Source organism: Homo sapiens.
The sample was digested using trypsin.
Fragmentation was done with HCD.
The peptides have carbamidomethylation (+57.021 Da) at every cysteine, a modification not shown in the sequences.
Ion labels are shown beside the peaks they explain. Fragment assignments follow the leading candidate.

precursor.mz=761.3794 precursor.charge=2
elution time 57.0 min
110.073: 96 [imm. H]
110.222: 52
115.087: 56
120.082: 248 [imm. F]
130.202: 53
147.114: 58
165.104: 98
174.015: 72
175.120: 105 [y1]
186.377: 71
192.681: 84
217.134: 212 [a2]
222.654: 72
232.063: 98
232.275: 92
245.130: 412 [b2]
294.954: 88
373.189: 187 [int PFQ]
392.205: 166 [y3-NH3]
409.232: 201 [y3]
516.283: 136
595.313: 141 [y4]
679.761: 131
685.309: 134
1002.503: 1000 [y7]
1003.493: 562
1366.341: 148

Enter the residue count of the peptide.
It has 11 residues.

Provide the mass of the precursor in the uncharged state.
The neutral mass is 1520.744 Da, from (m/z − 1.00728) × 2.

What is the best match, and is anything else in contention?
1) FPFQPFYWPHR, very high

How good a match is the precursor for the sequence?
Compared with the calculated m/z (761.3749), the error amounts to +5.8 ppm.

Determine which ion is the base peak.
You are looking at y7 at m/z 1002.503, which corresponds to the last 7 residues (PFYWPHR), charge 1+.

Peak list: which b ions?
b2.